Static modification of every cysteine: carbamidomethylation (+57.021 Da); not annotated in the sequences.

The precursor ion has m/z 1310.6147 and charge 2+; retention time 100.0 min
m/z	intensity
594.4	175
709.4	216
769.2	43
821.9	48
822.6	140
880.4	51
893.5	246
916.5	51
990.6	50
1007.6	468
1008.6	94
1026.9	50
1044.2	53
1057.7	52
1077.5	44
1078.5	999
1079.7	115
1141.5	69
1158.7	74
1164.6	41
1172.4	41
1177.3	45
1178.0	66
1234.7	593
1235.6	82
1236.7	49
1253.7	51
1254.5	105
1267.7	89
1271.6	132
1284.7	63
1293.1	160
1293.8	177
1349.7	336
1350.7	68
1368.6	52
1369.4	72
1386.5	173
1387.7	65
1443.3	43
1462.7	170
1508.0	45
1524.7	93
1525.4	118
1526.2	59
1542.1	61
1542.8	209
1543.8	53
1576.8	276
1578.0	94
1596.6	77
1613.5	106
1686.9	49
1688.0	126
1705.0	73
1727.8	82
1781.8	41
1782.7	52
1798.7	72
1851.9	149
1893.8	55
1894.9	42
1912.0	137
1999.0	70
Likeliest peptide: IYDDDFFQNLDGVANALDNIDAR(+6)
P(correct): 0.99
Modifications: a heavy SILAC label on R23
Formula: C108[13C]6H168N30O41
Precursor error: -1.4 ppm
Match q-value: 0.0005
Organism: Mus musculus
Order taken from the database: I1-D4, G12-V13, N19-R23
Peak identities:
594.4,y5
709.4,y6
769.2,b6
822.6,y7
893.5,y8
916.5,b7
990.6,y9-NH3
1007.6,y9
1008.6,y9 M+1
1057.7,y19 2+
1078.5,y10
1079.7,y10 M+1
1141.5,b9-NH3
1158.7,b9
1234.7,y12
1235.6,y12 M+1
1253.7,b10-H2O
1254.5,b10-NH3
1271.6,b10
1349.7,y13
1350.7,y13 M+1
1368.6,b11-H2O
1386.5,b11
1387.7,b11 M+1
1462.7,y14
1524.7,b13-H2O
1542.8,b13
1543.8,b13 M+1
1576.8,y15
1578.0,y15 M+1
1596.6,b14-NH3
1686.9,y16-H2O
1705.0,y16
1727.8,b15
1781.8,b16-NH3
1782.7,b16-NH3 M+1
1798.7,b16
1851.9,y17
1912.0,b17
1999.0,y18

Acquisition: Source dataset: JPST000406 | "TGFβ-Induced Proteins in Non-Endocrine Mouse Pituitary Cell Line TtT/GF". Derived from Mus musculus. The sample: strain: TtT/GF; material: cultured cells; silac mix: vehicle (light) and TGFβ (heavy); fraction: fraction 1. Proteolysis: trypsin. Acquisition was done on LTQ Orbitrap. The fragment scans are low resolution (about ±0.5 m/z).